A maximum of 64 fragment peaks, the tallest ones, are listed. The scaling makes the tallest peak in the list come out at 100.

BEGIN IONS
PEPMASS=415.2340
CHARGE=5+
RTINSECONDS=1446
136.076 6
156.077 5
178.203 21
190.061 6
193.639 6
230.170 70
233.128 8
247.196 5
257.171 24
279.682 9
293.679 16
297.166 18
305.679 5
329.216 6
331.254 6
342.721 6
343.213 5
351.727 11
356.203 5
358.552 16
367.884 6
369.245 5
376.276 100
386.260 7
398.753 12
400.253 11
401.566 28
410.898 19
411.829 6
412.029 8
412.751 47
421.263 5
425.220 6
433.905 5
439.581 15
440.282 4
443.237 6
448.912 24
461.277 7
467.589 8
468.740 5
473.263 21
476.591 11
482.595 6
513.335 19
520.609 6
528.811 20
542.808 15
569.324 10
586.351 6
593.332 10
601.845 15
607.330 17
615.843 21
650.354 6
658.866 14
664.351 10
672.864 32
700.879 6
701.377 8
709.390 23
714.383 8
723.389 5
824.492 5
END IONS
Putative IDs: {"(tmt)-RAEVRPYENTNHK(tmt)": "confident"}
Molecular formula: C84[13C]8H148N26[15N]2O26 | Theoretical neutral mass: 2071.1329 Da | Error: +0.4 ppm | Share of listed intensity explained: 59% | Cleavages seen: 10 of 12 | Taxon: Mus musculus | Observed mass: 2071.134 Da | Stretches of unproven order: A2-E3, P6-Y7
What each peak is: y1 (376.276) | cleaved tag (230.170) | b5-17^2+ (412.751) | b9^2+ (672.864) | b9^3+ (448.912) | y2^2+ (257.171) | b8^2+ (615.843) | y2 (513.335) | b8^3+ (410.898) | b8-17^2+ (607.330) | b3^2+ (293.679) | b7-17^2+ (542.808) | b9-17^2+ (664.351) | b3-17 (569.324) | b10-18^2+ (714.383) | precursor-17^5+ isotope (412.029) | b6-17^2+ (461.277) | b3 (586.351) | b7^3+ (367.884) | b11^3+ (520.609) | b1^2+ (193.639) | imm. Y (136.076) | precursor-17^5+ (411.829) | b10^3+ (482.595) | b4^2+ (343.213) | b5^2+ (421.263) | b10^2+ (723.389) | b5-17 (824.492) | y3-17^2+ (305.679) | y4-17^2+ (356.203) | b2-17 (440.282)

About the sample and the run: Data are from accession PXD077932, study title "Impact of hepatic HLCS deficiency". Sampled organism(s): Mus musculus. The sample: run type: fraction series; material: liver; genotype: Hlcs floxed; time: 24 h fasted; tmt mix: eGFP-injected control and iCre-injected Hlcs liver knockout; fraction: 15. Cleaved with trypsin. The mass spectrometer used was Orbitrap Fusion Lumos, with HCD as the fragmentation method.